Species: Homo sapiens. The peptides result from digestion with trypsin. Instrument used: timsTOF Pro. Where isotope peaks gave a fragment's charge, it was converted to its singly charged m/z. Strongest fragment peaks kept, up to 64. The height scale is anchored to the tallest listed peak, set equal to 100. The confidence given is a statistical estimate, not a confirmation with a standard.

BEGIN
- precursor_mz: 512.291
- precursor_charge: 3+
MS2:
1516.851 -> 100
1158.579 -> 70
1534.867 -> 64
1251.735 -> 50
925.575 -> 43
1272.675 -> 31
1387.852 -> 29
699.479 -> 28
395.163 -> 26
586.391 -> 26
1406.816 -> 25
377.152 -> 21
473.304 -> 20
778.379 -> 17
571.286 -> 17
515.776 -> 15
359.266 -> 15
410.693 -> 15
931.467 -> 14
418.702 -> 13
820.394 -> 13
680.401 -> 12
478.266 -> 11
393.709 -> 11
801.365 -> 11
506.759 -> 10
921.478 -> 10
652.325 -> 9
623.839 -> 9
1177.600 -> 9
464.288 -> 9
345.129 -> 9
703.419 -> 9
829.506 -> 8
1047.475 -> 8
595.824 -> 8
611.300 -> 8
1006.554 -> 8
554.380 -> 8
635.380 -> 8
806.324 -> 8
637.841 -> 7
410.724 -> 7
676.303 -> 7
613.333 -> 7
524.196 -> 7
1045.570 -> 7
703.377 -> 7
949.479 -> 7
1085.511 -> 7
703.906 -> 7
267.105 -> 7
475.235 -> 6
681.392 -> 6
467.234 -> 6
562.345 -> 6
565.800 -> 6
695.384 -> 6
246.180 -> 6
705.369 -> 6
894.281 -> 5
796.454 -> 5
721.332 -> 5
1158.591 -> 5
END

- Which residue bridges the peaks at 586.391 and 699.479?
  The difference is 113.088, which corresponds to leucine or isoleucine (L/I), residue mass 113.084.

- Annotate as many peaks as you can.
  246.180 y2, 359.266 y3, 473.304 y4, 586.391 y5, 699.479 y6, 925.575 y8, 703.419 y12^2+, 267.105 b2, 395.163 b3, 418.702 b7^2+, 949.479 b8, 475.235 b8^2+, 562.345 y10-NH3^2+, 1251.735 y11-NH3, 377.152 b3-H2O, 931.467 b8-H2O, 1158.591 b10-H2O, 1272.675 b11-NH3, 921.478 a8, 1534.867 precursor, 680.401 int(PEILNL)

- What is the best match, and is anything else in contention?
  EHQSKPEILNLVK
Probability correct: 99%